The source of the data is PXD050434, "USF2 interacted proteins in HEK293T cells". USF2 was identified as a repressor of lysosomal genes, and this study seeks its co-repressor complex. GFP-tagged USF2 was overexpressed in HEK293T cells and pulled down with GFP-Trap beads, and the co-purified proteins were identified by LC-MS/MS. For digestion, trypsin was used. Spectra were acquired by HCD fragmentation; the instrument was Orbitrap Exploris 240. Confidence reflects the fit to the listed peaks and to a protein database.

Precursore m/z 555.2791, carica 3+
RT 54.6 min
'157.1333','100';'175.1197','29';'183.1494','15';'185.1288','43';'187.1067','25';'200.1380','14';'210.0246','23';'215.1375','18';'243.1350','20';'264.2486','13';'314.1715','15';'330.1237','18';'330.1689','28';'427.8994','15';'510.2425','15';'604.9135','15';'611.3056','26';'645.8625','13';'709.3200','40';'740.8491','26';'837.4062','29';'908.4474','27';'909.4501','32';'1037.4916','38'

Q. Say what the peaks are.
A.
* 157.1333 = a2
* 185.1288 = b2
* 709.3200 = y5
* 1037.4916 = y8
* 175.1197 = y1
* 837.4062 = y6
* 908.4474 = y7
* 611.3056 = y10^2+
* 243.1350 = int LE
* 215.1375 = int LE-CO
* 510.2425 = y8-H2O^2+
* 314.1715 = b3
* 200.1380 = int AK

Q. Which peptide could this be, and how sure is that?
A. ALEEALEAKEEFER - very strong